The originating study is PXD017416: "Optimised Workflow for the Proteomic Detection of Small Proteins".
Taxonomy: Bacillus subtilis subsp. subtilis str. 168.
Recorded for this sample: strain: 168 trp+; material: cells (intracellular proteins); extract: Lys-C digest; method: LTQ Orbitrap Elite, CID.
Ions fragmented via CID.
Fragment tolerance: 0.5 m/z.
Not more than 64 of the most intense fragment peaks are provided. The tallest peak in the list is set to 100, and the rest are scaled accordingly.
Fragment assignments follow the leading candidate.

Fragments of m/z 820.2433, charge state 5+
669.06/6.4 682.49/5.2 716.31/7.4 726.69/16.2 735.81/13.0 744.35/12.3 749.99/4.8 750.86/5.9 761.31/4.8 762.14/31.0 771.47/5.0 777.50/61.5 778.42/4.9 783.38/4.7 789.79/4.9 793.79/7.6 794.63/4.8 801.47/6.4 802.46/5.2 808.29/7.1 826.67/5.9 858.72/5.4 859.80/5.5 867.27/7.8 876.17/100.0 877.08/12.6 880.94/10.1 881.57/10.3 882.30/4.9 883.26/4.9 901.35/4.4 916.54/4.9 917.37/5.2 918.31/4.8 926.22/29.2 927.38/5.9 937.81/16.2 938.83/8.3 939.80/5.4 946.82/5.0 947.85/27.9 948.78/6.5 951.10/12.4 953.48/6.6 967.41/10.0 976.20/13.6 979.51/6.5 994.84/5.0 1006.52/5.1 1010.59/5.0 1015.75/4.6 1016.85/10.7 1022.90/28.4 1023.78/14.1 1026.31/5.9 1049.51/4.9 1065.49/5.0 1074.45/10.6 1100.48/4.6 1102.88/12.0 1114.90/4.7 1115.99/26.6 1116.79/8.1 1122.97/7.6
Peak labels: 953.48 [y_8] | 762.14 [y_14(2+)] | 876.17 [y_16(2+) +VE] | 976.20 [y_18(2+) +TV] | 1102.88 [y_21(2+) +PGV] | 1074.45 [b_22(2+)]
What it could be:
1) ALIVTADANEAVALSARNIPGVTVVEAN[+0.9840]GINVLDVVNHEK [toss-up]
2) ALIVTADANEAVALSARNIPGVTVVEANGIN[+0.9840]VLDVVNHEK [long shot]